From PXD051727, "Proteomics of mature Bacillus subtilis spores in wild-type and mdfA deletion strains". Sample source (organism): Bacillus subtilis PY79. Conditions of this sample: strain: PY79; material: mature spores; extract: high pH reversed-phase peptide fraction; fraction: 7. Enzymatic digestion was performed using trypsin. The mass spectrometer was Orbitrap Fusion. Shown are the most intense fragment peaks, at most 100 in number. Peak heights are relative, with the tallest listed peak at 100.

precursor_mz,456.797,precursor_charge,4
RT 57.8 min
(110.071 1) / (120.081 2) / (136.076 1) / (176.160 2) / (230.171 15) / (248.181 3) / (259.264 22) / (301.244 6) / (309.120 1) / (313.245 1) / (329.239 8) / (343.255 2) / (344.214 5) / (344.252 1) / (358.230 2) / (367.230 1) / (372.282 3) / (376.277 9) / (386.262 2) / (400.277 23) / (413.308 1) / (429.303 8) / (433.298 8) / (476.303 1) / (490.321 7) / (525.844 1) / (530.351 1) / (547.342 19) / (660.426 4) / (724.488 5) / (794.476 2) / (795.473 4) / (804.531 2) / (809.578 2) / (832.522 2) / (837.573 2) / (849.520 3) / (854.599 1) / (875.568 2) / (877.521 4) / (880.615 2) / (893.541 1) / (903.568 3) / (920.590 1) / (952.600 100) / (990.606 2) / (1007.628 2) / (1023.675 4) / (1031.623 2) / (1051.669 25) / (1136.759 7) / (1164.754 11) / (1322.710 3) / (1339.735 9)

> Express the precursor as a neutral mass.
A neutral mass of 1823.159 Da follows from (m/z − 1.00728) × 4.

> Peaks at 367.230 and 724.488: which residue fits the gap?
The interval measures 357.258 and matches lysine (K) with a TMT 6/10/11-plex tag, residue mass 357.258.

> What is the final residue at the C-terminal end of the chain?
That is lysine (K).

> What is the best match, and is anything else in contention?
(+229.16)-HK(+229.16)IDVLLGGGK(+229.16) - 99%

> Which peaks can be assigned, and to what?
imm H 110.071 | whole tag 230.171 | b1 367.230 | y1 376.277 | y2 433.298 | y3 490.321 | y4 547.342 | y5 660.426 | b2 724.488 | a3 809.578 | b3 837.573 | b4 952.600 | a5 1023.675 | b5 1051.669 | a6 1136.759 | b6 1164.754